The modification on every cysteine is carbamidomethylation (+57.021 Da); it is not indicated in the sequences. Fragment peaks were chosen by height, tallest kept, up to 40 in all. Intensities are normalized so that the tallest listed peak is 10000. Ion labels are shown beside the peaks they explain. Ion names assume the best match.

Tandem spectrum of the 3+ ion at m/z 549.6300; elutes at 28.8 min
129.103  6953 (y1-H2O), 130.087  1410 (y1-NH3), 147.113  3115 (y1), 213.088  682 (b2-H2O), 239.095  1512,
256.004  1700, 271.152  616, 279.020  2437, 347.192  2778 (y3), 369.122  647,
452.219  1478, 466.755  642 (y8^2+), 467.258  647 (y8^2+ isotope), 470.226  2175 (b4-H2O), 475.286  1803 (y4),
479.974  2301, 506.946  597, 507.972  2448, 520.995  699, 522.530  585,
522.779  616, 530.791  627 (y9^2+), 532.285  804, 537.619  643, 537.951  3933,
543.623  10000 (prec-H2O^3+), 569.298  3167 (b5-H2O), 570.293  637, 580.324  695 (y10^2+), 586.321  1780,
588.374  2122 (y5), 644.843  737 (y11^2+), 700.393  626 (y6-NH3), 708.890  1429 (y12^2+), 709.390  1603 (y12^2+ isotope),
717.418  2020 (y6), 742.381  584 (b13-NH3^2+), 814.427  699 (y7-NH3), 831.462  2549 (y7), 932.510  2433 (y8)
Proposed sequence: ETKEVQTNELKAEK
Match confidence: 90%
Mods: none
Molecular formula: C69H119N19O27
Calculated monoisotopic mass: 1645.8523 Da
Share of listed intensity explained: 68%
Cleavages seen: 11 of 13
Organism: Homo sapiens
Observed mass: 1645.868 Da
Order not fixed by the main ion series: E1-T2, A12-E13

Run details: Sample: Homo sapiens. Proteins were digested with trypsin. MS/MS fragmentation: HCD.